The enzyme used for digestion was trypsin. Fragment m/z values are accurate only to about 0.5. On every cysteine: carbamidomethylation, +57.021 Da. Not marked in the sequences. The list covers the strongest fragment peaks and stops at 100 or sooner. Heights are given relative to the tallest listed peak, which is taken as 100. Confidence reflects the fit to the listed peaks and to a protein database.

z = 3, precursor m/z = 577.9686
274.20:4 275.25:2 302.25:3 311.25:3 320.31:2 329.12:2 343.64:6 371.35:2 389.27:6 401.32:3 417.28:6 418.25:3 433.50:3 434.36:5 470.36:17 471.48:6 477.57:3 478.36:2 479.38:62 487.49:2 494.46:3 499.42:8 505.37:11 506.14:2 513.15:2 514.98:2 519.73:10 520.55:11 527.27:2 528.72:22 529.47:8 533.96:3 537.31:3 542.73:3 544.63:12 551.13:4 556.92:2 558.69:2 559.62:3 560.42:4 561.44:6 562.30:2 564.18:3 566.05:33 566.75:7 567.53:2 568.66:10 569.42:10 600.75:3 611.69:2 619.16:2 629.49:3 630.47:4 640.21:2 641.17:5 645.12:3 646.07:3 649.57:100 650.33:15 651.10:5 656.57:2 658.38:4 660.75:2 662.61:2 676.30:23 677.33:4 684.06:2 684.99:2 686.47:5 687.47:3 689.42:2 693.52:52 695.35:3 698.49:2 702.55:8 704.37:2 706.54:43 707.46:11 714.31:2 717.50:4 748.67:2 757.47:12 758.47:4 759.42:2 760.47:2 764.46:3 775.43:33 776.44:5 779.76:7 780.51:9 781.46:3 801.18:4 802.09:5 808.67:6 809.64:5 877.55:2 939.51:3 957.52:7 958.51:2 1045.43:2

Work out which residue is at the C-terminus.
R = arginine.

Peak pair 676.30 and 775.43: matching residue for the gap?
Taking the difference yields 99.13, in agreement with valine (V), residue mass 99.07.

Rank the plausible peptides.
ISQPSYVPTEQDVLR
Posterior probability: 99%

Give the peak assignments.
m/z 479.38: y8^2
m/z 693.52: y12-H2O^2
m/z 775.43: b7
m/z 676.30: b6
m/z 528.72: y9^2
m/z 470.36: y8-H2O^2
m/z 757.47: y13-H2O^2 or b7-H2O
m/z 519.73: y9-H2O^2
m/z 957.52: y8
m/z 776.44: b7 isotope
m/z 630.47: y5
m/z 677.33: b6 isotope
m/z 329.12: b3
m/z 958.51: y8 isotope